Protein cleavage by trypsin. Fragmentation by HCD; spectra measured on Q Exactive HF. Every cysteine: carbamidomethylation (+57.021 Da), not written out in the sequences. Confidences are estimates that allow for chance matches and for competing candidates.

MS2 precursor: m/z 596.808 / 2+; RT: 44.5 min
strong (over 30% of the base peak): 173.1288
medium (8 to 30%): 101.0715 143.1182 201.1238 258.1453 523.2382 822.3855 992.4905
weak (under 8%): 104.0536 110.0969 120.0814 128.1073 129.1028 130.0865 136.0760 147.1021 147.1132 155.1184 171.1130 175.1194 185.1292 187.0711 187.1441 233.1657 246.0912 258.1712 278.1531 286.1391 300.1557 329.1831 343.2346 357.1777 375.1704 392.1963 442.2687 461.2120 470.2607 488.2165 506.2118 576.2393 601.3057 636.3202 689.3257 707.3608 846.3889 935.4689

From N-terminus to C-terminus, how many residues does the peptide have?
A total of 11 residues.

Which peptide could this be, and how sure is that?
{"TVGIDAIMNMK": "firm, 99%"}

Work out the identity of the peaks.
173.1288	a2
992.4905	y9
201.1238	b2
258.1453	b3
822.3855	y7
523.2382	y4
143.1182	int(GI-CO)
392.1963	y3
129.1028	y1-H2O
357.1777	int(GIDA)
707.3608	y6
636.3202	y5
286.1391	int(GID)
300.1557	int(IDA)
375.1704	y3-NH3
171.1130	int(GI)
278.1531	y2
246.0912	int(MN)
147.1132	y1
935.4689	y8
506.2118	y4-NH3
104.0536	immonium M
130.0865	y1-NH3
187.0711	int(DA)
185.1292	int(AI)

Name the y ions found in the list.
y1, y2, y3, y4, y5, y6, y7, y8 and y9.

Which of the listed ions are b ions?
b2 and b3.

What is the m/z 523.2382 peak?
The ion y4 gives the peak at m/z 523.2382; it corresponds to the last 4 residues (MNMK), charge 1+.